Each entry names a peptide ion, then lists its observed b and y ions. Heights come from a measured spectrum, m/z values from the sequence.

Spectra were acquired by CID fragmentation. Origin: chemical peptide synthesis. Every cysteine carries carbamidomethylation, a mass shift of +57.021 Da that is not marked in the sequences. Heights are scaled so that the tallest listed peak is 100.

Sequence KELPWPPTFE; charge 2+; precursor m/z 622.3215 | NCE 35
258.145   1 b2
295.129   5 y2
371.229   15 b3
376.211   1 b6 2+
396.177   1 y3
424.737   1 b7 2+
468.282   1 b4
475.261   1 b8 2+
493.229   8 y4
548.795   8 b9 2+
590.282   100 y5
654.361   88 b5
751.414   8 b6
776.361   2 y6
848.466   1 b7
873.414   23 y7
949.514   8 b8
986.498   3 y8
1096.583   6 b9
1115.541   1 y9

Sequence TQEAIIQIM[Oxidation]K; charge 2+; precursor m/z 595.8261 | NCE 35
230.114   34 b2
294.148   9 y2
359.156   19 b3
381.233   1 y6 2+
407.232   17 y3
430.193   21 b4
481.273   2 y8 2+
535.291   48 y4
543.277   34 b5
545.302   4 y9 2+
648.375   78 y5
656.361   20 b6
761.459   38 y6
784.420   9 b7
832.496   42 y7
897.504   12 b8
961.539   100 y8
1044.539   13 b9
1089.597   1 y9

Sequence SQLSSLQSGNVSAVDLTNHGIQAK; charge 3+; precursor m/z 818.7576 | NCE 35
230.150   1 y4 2+
327.190   1 y6 2+
329.182   7 b3
346.208   1 y3
384.212   1 y7 2+
416.214   4 b4
434.735   1 y8 2+
459.293   1 y4
491.277   1 y9 2+
503.246   2 b5
516.314   3 y5
598.325   9 y11 2+
616.330   9 b6
653.373   3 y6
677.360   4 y13 2+
726.894   8 y14 2+
744.389   10 b7
767.416   3 y7
783.915   7 y15 2+
812.426   3 y16 2+
831.421   2 b8
855.942   58 y17 2+
868.464   2 y8
888.442   1 b9
919.971   44 y18 2+
969.979   1 b19 2+
976.513   38 y19 2+
981.548   4 y9
998.490   1 b20 2+
1002.485   1 b10
1020.029   27 y20 2+
1055.032   9 b21 2+
1063.545   100 y21 2+
1096.575   3 y10
1101.553   3 b11
1120.088   79 y22 2+
1154.580   3 b23 2+
1188.585   1 b12
1195.643   2 y11
1259.623   1 b13
1266.680   1 y12
1353.712   2 y13
1358.691   1 b14
1452.781   1 y14
1473.718   1 b15
1586.802   1 b16
1623.845   1 y16

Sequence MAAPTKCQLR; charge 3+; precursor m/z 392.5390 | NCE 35
175.119   15 y1
203.085   17 b2
274.122   16 b3
288.203   3 y2
288.650   3 y4 2+
300.662   2 b6 2+
352.697   2 y5 2+
380.678   40 b7 2+
403.221   2 y6 2+
416.262   2 y3
451.747   84 y7 2+
472.222   1 b5
487.266   100 y8 2+
501.249   4 b9 2+
522.785   82 y9 2+
576.292   2 y4
600.317   1 b6
704.387   1 y5
760.348   1 b7
805.435   1 y6
888.407   1 b8
902.488   1 y7

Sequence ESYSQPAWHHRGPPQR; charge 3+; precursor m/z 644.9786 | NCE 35
217.082   1 b2
249.145   1 y4 2+
303.178   1 y2
355.706   2 y6 2+
380.145   1 b3
400.230   1 y3
424.236   9 y7 2+
467.177   1 b4
492.765   8 y8 2+
497.283   1 y4
554.305   3 y5
585.805   7 y9 2+
595.236   2 b5
612.265   4 b10 2+
621.324   5 y10 2+
669.850   100 y11 2+
690.316   1 b11 2+
692.289   1 b6
718.826   1 b12 2+
733.879   9 y12 2+
763.326   1 b7
767.353   1 b13 2+
777.395   17 y13 2+
847.465   1 y7
858.927   9 y14 2+
879.908   1 b15 2+
902.443   1 y15 2+
949.405   1 b8
984.523   1 y8
1086.464   1 b9
1223.523   1 b10

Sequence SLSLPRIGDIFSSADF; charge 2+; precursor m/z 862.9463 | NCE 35
281.113   7 y2
288.155   5 b3
352.150   3 y3
401.239   4 b4
439.182   6 y4
470.267   1 b9 2+
498.292   1 b5
526.214   15 y5
600.343   3 b11 2+
614.304   2 y11 2+
643.859   6 b12 2+
654.393   11 b6
662.830   40 y12 2+
673.283   34 y6
687.375   5 b13 2+
719.372   34 y13 2+
722.893   15 b14 2+
762.888   43 y14 2+
767.477   26 b7
780.407   100 b15 2+
786.367   8 y7
819.430   1 y15 2+
824.499   12 b8
901.394   2 y8
939.526   19 b9
958.415   8 y9
1052.610   64 b10
1071.499   6 y10
1199.678   61 b11
1227.600   4 y11
1286.710   22 b12
1324.653   61 y12
1373.742   12 b13
1437.737   4 y13
1444.779   12 b14
1524.769   5 y14
1559.806   1 b15

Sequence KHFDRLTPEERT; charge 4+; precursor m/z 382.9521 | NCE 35
120.066   2 y1
133.584   1 b2 2+
138.415   1 b3 3+
203.108   1 y3 2+
207.118   1 b3 2+
228.791   1 b5 3+
264.632   1 b4 2+
266.161   2 b2
276.167   14 y2
300.168   11 b7 3+
316.156   27 y5 2+
332.519   17 b8 3+
334.517   5 y8 3+
342.682   3 b5 2+
366.680   62 y6 2+
375.533   47 b9 3+
405.209   100 y3
413.230   1 b3
418.547   2 b10 3+
421.882   4 y10 3+
423.222   1 y7 2+
449.748   65 b7 2+
467.569   15 y11 3+
470.581   11 b11 3+
498.275   20 b8 2+
501.272   3 y8 2+
528.257   1 b4
534.252   15 y4
558.786   1 y9 2+
562.796   7 b9 2+
627.317   1 b10 2+
631.305   4 y5
632.320   2 y10 2+
684.358   1 b5
700.849   1 y11 2+
732.352   1 y6